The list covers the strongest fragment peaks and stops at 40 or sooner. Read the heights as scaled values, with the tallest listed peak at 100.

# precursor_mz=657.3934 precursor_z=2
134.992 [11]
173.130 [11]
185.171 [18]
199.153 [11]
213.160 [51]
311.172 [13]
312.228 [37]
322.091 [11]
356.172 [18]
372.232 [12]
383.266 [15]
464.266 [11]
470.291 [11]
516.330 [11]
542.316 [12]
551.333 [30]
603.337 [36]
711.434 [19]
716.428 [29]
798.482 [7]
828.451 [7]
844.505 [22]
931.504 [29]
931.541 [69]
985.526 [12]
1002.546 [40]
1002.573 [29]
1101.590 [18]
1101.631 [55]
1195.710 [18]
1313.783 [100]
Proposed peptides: {"LVVASQLSEVLR": 0.99}
PTMs: none | Error: +0.6 ppm | Matched intensity: 61% | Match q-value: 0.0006 | Residues the ladder does not order: L1-V2, E9-R12
Ion assignments: b(2) (213.160); b(3) (312.228); b(4) (383.266); b(5) (470.291); y(10)-H2O(2+) (542.316); y(5) (603.337); b(7) (711.434); y(6) (716.428); b(8) (798.482); y(7) (844.505); y(8) (931.504); y(9)-NH3 (985.526); y(9) (1002.546); y(10) (1101.631); parent (1313.783)

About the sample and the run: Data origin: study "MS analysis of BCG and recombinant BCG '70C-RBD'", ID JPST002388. Conditions of this sample: organism: Mycobacterium bovis BCG; medium: Sauton medium; extract: SDS-PAGE gel band, in-gel trypsin digest. Protease: trypsin. For these measurements the instrument was TripleTOF 5600.